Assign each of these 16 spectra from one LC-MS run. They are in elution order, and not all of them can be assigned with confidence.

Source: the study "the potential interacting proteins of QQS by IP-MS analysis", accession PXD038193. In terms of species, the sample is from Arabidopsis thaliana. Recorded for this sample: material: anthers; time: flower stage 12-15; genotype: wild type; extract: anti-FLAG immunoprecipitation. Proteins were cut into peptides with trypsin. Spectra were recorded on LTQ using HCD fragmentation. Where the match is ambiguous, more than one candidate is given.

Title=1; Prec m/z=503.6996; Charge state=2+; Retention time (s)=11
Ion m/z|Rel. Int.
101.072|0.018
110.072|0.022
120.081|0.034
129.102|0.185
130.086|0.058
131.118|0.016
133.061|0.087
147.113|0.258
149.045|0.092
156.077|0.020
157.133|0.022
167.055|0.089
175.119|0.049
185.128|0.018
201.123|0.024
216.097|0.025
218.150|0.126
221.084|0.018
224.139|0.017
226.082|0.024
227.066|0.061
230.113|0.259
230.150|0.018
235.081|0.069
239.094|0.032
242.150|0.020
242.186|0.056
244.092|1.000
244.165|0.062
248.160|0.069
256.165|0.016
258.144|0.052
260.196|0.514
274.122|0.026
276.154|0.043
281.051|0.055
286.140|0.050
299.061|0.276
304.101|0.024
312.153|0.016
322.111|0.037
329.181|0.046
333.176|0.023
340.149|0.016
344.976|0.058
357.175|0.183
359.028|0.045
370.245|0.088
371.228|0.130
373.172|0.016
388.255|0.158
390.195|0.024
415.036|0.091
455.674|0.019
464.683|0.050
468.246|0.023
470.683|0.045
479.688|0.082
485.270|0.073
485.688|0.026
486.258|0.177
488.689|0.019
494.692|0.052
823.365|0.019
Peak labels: no ion series assigned
Interpretation: unidentified

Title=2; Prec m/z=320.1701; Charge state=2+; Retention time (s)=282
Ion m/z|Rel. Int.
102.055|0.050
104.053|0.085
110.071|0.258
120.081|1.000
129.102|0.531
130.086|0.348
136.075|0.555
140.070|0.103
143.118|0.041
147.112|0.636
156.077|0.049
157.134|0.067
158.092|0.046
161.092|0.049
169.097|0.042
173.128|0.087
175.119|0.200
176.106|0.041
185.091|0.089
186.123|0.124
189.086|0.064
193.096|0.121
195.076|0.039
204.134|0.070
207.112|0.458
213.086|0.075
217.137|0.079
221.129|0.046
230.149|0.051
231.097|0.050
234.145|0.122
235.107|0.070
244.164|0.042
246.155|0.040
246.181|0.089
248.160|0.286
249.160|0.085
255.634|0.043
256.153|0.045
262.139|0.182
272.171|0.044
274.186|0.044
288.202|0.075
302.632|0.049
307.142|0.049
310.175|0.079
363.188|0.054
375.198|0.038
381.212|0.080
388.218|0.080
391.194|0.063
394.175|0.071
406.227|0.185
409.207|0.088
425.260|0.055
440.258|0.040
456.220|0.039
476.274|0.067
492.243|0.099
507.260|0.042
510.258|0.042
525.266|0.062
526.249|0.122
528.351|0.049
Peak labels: no ion series assigned
Interpretation: unidentified

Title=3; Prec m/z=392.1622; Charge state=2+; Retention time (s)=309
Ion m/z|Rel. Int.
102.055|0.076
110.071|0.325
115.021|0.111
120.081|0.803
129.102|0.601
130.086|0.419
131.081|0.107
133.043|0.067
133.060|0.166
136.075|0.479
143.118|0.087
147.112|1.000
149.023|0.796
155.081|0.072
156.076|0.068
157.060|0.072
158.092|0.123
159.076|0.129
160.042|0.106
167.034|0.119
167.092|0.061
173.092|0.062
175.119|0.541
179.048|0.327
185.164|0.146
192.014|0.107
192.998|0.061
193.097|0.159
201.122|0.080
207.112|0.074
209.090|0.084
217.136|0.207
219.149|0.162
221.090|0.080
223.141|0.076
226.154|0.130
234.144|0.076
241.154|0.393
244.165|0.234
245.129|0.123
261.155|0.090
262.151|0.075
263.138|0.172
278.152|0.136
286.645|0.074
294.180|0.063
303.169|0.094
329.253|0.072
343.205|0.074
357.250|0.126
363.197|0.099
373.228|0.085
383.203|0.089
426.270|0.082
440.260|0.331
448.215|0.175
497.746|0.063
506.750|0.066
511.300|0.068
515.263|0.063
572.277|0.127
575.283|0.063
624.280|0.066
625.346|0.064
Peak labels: no ion series assigned
Interpretation: unknown

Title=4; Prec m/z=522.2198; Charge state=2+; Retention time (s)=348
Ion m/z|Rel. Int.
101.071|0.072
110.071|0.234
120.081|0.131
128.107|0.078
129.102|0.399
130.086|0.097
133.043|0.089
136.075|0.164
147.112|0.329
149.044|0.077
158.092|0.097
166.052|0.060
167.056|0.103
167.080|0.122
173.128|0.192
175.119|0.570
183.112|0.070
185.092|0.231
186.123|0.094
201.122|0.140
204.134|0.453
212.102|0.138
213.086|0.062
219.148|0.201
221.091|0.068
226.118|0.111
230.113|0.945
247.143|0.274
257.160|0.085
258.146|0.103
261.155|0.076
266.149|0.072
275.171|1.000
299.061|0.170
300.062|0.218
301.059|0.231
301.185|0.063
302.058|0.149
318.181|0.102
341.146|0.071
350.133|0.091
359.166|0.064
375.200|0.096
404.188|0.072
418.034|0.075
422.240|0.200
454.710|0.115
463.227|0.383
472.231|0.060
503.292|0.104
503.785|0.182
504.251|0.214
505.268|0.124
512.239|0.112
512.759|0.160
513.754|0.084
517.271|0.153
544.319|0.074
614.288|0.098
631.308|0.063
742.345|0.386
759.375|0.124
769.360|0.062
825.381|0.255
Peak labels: no ion series assigned
Interpretation: no peptide assigned

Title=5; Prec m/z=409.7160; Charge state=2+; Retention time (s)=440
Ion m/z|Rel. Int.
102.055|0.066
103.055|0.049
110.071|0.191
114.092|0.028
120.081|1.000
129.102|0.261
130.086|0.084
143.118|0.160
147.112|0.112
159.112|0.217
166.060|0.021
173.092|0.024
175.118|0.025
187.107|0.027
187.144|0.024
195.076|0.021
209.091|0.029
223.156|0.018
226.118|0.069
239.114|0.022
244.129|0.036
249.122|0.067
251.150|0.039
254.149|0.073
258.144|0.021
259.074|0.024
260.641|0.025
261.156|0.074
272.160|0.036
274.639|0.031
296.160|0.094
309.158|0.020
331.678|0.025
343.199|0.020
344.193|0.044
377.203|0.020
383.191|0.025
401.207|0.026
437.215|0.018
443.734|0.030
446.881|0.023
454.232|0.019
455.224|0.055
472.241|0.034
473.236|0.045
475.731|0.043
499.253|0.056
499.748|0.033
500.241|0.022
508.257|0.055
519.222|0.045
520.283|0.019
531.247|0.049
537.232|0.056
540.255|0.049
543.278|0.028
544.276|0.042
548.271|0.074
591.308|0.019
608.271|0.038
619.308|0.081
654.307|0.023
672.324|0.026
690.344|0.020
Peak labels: 147.112: y1; 173.092: b2; 272.160: b3; 401.207: b4; 472.241: b5; 543.278: b6; 672.324: b7; 129.102: y1-18; 130.086: y1-17; 258.144: y2-18; 254.149: b3-18; 383.191: b4-18; 454.232: b5-18; 654.307: b7-18; 102.055: imm(E)
Interpretation: TAVEAAEK
Conf.: likely, 75%

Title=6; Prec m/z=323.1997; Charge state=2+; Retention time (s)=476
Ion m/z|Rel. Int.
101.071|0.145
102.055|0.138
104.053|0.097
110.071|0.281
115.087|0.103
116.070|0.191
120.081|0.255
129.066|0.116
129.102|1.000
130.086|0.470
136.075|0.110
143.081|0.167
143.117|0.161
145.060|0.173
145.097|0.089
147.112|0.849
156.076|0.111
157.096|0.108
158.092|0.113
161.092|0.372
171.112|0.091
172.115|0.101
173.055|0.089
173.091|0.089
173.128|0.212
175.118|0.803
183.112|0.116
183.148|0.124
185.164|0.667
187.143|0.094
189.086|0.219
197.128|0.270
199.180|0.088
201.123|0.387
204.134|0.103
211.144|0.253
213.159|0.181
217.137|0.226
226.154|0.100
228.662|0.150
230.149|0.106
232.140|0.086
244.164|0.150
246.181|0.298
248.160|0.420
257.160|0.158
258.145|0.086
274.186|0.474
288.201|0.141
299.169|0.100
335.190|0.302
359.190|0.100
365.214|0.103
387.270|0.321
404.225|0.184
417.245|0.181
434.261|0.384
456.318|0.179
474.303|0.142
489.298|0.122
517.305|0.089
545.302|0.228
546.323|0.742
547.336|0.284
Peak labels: no ion series assigned
Interpretation: no confident match

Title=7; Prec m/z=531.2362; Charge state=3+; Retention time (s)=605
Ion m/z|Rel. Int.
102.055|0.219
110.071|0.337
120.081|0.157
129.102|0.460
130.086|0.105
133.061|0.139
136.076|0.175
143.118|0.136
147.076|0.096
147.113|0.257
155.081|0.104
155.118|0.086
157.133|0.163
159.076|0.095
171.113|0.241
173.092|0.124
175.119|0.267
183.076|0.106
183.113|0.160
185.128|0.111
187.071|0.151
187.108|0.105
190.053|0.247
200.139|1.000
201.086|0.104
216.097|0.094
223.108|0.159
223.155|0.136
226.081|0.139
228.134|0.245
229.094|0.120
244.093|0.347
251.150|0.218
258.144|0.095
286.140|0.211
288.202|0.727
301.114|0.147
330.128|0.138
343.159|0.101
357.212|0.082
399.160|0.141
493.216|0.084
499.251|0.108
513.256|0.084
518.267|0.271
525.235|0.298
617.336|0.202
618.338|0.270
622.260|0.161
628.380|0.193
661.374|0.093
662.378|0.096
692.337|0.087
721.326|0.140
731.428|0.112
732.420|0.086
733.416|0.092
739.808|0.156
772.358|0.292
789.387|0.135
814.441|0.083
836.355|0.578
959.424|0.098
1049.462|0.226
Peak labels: no ion series assigned
Interpretation: unidentified

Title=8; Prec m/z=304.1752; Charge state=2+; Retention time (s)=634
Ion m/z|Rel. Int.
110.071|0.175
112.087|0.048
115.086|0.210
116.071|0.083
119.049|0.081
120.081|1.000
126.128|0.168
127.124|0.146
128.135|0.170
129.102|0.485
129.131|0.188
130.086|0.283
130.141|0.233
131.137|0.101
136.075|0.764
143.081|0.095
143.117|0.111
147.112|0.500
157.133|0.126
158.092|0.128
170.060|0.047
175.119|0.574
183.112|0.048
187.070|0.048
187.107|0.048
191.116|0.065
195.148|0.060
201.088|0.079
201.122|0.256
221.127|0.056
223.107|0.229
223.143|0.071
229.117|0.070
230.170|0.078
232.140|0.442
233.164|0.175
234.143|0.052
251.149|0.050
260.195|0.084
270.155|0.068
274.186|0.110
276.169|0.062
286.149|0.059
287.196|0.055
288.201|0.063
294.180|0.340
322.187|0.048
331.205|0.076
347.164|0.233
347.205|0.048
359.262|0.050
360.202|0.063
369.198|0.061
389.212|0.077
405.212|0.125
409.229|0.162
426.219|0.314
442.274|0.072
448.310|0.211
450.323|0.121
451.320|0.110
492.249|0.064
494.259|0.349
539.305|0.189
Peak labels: no ion series assigned
Interpretation: none found

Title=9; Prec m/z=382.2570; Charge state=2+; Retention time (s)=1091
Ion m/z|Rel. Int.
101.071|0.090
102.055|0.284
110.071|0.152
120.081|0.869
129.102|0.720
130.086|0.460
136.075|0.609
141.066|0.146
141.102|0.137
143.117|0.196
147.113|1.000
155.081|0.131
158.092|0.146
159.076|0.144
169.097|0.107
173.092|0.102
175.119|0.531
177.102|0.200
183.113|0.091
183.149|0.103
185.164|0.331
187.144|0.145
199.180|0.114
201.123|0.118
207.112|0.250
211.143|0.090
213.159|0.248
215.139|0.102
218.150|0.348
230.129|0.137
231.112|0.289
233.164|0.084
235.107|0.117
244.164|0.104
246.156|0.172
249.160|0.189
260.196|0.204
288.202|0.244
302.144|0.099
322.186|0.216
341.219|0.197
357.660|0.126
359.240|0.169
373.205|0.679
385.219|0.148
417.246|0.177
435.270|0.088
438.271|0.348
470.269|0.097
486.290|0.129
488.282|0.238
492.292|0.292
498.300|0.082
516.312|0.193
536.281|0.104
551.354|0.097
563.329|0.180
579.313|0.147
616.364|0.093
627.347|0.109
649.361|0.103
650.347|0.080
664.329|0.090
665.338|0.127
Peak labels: 147.113: y1; 244.164: y2; 341.219: y3; 438.271: y4; 551.354: y5; 213.159: b2; 129.102: y1-18; 130.086: y1-17; 185.164: a2
Interpretation: IVIPPPK
Conf.: likely, 80%

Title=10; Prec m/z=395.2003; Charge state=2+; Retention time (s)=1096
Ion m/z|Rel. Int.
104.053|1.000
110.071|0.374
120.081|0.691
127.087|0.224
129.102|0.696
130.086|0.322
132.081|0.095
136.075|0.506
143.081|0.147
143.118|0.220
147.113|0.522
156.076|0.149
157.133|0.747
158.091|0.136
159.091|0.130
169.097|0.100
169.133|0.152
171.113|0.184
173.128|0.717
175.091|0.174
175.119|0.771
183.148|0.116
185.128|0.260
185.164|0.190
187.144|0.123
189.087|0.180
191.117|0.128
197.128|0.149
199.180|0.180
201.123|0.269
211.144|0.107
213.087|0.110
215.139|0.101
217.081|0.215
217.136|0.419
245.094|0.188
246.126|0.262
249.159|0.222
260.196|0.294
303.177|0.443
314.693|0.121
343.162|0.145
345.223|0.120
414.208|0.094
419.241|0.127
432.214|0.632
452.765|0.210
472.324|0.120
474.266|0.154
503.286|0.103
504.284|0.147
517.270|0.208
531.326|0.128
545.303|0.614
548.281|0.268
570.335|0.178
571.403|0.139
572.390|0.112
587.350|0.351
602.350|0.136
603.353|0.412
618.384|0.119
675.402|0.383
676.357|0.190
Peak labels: 175.119: y1; 474.266: y4; 545.303: y5; 245.094: b2; 158.091: y1-17; 104.053: imm(M)
Interpretation: [+42.0106]-MAADALR
Conf.: long shot, 35%

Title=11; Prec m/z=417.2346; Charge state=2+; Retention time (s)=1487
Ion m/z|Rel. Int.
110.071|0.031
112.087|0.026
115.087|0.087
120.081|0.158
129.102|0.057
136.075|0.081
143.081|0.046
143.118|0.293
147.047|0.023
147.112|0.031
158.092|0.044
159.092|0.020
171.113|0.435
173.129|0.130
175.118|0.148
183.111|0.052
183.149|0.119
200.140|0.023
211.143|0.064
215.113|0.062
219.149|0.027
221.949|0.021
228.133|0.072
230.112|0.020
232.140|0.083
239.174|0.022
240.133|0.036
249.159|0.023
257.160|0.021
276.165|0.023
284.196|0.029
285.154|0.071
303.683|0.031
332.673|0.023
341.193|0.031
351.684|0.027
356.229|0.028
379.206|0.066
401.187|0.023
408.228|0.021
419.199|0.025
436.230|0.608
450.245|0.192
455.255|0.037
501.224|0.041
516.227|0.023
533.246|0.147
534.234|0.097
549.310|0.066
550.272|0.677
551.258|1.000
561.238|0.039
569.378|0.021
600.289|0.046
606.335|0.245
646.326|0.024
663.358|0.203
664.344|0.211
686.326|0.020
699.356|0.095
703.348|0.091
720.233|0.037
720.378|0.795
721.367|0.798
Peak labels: 175.118: y1; 232.140: y2; 379.206: y3; 436.230: y4; 550.272: y5; 663.358: y6; 720.378: y7; 171.113: b2; 284.196: b3; 158.092: y1-17; 215.113: y2-17; 419.199: y4-17; 533.246: y5-17; 646.326: y6-17; 703.348: y7-17; 143.118: a2; 408.228: precursor-18(2+); 200.140: int. IN-28; 228.133: int. IN; 285.154: int. GIN; 112.087: imm(R-17); 120.081: imm(F)
Interpretation: IGINGFGR
Conf.: near certain, 98%

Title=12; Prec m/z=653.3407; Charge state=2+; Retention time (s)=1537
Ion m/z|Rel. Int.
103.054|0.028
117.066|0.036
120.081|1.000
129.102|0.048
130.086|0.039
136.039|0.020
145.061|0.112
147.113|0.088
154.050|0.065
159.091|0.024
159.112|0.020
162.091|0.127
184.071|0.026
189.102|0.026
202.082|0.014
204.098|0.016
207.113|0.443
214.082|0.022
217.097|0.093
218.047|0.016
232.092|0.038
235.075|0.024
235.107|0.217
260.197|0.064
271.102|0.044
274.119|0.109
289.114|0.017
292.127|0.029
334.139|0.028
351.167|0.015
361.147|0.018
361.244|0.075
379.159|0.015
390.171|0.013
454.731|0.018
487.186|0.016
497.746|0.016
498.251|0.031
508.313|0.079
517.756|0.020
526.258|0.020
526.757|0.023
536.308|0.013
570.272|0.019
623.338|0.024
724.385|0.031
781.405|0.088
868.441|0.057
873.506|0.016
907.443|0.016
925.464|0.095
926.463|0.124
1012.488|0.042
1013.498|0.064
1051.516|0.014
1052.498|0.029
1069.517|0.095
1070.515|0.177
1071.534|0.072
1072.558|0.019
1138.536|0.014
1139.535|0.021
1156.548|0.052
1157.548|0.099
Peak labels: no ion series assigned
Interpretation: unknown

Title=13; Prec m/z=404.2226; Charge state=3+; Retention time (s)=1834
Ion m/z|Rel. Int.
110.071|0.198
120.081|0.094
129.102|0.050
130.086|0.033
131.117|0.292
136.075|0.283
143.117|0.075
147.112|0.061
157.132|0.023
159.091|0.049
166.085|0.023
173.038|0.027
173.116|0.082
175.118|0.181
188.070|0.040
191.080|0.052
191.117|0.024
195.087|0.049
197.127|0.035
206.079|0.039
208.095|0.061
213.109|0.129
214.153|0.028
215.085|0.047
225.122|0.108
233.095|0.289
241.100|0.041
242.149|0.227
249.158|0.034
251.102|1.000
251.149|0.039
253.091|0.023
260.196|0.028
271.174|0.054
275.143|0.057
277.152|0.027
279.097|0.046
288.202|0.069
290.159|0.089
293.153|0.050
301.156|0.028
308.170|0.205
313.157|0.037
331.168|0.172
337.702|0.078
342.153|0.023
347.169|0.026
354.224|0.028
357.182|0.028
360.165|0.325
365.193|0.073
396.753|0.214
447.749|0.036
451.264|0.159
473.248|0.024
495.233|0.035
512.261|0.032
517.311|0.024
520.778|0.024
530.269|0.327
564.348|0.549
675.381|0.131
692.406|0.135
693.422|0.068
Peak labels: 147.112: y1; 260.196: y2; 517.311: y4; 520.778: y9(2+); 129.102: y1-18; 130.086: y1-17; 512.261: y9-17(2+); 143.117: a2; 110.071: imm(H); 159.091: imm(W)
Interpretation: AVDHGTLWALK
Conf.: long shot, 35%

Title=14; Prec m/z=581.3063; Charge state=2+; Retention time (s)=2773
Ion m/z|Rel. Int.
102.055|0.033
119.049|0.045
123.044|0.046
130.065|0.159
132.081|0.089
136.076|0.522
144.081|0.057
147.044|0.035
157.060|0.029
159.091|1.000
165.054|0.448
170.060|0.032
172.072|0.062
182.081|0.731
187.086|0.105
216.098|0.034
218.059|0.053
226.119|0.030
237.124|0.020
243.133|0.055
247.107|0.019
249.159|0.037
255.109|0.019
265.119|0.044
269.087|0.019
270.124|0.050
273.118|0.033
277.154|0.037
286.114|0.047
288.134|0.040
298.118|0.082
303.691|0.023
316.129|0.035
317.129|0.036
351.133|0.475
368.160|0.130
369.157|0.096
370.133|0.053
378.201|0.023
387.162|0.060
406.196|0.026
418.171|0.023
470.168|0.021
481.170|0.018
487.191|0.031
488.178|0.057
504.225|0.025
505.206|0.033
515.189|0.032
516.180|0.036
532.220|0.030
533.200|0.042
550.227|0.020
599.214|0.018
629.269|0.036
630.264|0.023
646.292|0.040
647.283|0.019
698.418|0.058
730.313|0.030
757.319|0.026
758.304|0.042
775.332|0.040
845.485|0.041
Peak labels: no ion series assigned
Interpretation: not identified

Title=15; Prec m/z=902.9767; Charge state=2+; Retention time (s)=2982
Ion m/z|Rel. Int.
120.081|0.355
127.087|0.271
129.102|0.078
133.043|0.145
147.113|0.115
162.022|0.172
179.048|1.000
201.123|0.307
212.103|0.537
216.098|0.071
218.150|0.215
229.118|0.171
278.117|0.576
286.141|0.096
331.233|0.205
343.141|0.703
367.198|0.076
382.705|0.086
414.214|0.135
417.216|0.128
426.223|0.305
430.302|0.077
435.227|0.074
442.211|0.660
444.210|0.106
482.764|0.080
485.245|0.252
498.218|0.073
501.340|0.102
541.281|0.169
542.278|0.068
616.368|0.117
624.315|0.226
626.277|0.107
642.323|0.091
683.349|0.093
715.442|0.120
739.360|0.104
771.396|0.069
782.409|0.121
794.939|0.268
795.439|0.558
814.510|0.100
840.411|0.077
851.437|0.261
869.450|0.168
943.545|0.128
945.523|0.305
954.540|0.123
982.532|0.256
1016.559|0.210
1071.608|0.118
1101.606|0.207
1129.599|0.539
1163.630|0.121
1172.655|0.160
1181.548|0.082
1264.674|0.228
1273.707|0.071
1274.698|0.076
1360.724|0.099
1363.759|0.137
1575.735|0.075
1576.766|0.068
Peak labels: no ion series assigned
Interpretation: none found

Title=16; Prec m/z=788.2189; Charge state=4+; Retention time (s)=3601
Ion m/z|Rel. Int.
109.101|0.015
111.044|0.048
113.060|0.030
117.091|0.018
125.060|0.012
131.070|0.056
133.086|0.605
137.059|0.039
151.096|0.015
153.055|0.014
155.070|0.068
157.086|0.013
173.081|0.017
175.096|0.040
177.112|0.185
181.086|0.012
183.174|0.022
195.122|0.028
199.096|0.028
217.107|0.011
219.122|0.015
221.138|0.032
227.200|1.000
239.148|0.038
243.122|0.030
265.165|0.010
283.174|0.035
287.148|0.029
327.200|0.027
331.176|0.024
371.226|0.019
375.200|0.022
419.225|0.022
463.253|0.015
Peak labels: no ion series assigned
Interpretation: none found